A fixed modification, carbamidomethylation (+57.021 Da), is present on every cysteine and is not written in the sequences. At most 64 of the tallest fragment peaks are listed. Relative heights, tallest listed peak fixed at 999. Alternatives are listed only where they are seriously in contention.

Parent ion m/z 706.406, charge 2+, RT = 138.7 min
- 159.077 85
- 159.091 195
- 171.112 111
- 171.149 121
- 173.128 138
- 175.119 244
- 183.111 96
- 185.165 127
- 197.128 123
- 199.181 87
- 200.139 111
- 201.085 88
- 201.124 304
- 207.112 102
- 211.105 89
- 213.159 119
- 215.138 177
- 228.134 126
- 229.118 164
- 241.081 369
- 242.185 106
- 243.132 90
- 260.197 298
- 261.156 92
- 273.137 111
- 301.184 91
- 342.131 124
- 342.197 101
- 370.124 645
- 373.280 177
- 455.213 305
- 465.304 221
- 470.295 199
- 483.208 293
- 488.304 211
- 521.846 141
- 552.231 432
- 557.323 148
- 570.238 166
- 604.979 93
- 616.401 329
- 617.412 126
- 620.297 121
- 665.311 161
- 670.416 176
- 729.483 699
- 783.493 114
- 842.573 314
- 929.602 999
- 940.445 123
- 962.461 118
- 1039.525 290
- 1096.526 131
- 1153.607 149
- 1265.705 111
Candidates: {"(pyro)-QEEISILKDILK": "firm, 99%"}
Monoisotopic mass: 1410.7970 Da | Explained intensity: 69% | Backbone bonds with an ion: 10 of 11 | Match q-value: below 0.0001 | Protein: diguanylate cyclase (aq_689, O66912) | Species: Aquifex aeolicus | Measured neutral mass: 1410.797 Da
Peak labels:
- 159.077 85 [none]
- 159.091 195 [none]
- 171.112 111 [none]
- 171.149 121 [none]
- 173.128 138 [int(IS-CO)]
- 175.119 244 [none]
- 183.111 96 [int(IS-H2O)]
- 185.165 127 [none]
- 197.128 123 [none]
- 199.181 87 [none]
- 200.139 111 [none]
- 201.085 88 [none]
- 201.124 304 [int(IS)]
- 207.112 102 [none]
- 211.105 89 [none]
- 213.159 119 [none]
- 215.138 177 [int(EI-CO)]
- 228.134 126 [none]
- 229.118 164 [int(DI)]
- 241.081 369 [b2]
- 242.185 106 [y2-H2O]
- 243.132 90 [int(EI)]
- 260.197 298 [y2]
- 261.156 92 [none]
- 273.137 111 [none]
- 301.184 91 [none]
- 342.131 124 [a3]
- 342.197 101 [none]
- 370.124 645 [b3]
- 373.280 177 [y3]
- 455.213 305 [a4]
- 465.304 221 [y8++]
- 470.295 199 [y4-H2O]
- 483.208 293 [b4]
- 488.304 211 [y4]
- 521.846 141 [y9++]
- 552.231 432 [b5-H2O]
- 557.323 148 [none]
- 570.238 166 [b5]
- 604.979 93 [none]
- 616.401 329 [y5]
- 617.412 126 [none]
- 620.297 121 [none]
- 665.311 161 [b6-H2O]
- 670.416 176 [none]
- 729.483 699 [y6]
- 783.493 114 [none]
- 842.573 314 [y7]
- 929.602 999 [y8]
- 940.445 123 [none]
- 962.461 118 [none]
- 1039.525 290 [b9]
- 1096.526 131 [none]
- 1153.607 149 [none]
- 1265.705 111 [b11]

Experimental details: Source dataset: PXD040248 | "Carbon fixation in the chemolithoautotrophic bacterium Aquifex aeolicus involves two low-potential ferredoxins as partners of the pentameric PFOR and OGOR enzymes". The analysed material came from Aquifex aeolicus. Conditions of this sample: strain: VF5; material: cells; medium: SME mineral medium with H2/CO2 and thiosulfate; time: late exponential phase; extract: soluble fraction. The proteins underwent trypsin digestion. Setup: Q Exactive, HCD.